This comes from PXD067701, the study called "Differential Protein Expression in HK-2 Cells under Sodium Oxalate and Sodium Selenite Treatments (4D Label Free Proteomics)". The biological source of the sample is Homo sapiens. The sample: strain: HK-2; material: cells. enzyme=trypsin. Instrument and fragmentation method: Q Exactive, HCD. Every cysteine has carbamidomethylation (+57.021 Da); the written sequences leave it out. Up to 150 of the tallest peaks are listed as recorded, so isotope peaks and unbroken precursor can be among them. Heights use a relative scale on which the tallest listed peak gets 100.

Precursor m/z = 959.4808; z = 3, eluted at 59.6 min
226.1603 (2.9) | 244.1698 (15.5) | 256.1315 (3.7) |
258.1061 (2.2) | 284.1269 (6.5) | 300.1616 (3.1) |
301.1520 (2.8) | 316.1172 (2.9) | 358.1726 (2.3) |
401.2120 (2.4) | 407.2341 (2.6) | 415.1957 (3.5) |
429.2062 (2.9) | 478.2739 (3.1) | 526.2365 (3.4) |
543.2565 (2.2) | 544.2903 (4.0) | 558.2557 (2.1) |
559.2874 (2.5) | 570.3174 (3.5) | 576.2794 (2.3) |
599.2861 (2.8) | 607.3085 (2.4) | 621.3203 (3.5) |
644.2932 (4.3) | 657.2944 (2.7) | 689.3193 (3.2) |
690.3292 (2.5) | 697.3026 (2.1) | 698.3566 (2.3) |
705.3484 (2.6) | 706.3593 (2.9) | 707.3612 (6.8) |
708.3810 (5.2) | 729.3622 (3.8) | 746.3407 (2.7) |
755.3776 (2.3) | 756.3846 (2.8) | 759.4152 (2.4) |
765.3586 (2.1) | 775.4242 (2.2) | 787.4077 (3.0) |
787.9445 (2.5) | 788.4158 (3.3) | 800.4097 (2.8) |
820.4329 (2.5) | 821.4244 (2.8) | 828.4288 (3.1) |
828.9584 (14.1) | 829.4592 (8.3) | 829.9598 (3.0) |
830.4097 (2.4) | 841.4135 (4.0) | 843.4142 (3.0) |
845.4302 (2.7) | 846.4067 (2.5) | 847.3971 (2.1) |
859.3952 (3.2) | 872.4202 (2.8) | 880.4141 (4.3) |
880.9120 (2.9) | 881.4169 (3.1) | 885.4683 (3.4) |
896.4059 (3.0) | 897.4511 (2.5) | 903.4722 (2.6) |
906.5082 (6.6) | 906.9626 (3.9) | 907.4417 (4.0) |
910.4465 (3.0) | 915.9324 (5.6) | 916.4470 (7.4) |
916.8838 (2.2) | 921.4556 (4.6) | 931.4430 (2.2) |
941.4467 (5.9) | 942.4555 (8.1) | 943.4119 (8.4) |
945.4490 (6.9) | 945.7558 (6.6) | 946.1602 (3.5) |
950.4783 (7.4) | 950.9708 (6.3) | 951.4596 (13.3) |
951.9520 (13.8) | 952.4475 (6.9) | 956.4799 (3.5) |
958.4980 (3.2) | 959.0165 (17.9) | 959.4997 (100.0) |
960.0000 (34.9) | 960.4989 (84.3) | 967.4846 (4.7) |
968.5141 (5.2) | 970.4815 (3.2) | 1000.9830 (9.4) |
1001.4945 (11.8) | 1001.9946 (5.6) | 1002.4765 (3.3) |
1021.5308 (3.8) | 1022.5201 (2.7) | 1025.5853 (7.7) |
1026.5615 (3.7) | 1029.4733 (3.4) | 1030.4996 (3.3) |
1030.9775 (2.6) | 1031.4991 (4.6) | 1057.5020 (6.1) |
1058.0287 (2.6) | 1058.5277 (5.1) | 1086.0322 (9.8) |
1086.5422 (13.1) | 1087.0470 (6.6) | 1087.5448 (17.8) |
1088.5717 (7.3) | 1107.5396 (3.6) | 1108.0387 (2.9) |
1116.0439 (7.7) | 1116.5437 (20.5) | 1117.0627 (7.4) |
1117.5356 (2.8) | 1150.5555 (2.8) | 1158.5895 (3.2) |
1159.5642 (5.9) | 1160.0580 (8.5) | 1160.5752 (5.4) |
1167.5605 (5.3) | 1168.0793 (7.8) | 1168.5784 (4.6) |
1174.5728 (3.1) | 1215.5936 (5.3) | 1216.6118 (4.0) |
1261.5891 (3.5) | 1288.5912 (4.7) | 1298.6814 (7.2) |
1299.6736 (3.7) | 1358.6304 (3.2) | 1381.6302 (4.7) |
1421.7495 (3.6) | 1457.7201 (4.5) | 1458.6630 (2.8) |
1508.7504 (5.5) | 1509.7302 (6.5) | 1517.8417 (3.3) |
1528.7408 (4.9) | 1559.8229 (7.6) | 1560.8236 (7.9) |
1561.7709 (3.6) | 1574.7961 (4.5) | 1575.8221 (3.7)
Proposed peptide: K[Carbamyl]EGGQYGLVAACAAGGQGHAMIVEAYPK - probable
Calculated mass: 2875.3745 Da | Bond coverage: 20 of 27 | Protein: Trifunctional enzyme subunit beta, mitochondrial (HADHB, P55084) | Location: 447-474 | Organism: Homo sapiens
Ion assignments: 244.1698 y(2), 284.1269 b(2)-17, 301.1520 b(2), 358.1726 b(3), 407.2341 y(3), 415.1957 b(4), 478.2739 y(4), 543.2565 b(5), 559.2874 b(11)^2, 607.3085 y(5), 729.3622 y(14)^2, 800.4097 y(16)^2, 859.3952 b(8)-17, 880.4141 y(17)^2, 880.9120 y(17)^2 M+1, 881.4169 y(17)^2 M+2, 915.9324 y(18)^2, 942.4555 y(19)-18^2, 951.4596 y(19)^2, 1000.9830 y(20)^2, 1021.5308 y(9), 1029.4733 b(21)^2, 1086.0322 y(22)^2, 1086.5422 y(22)^2 M+1, 1087.0470 y(22)^2 M+2, 1158.5895 y(10), 1167.5605 y(23)^2, 1215.5936 y(11), 1457.7201 y(14), 1458.6630 b(15)-18, 1528.7408 y(15)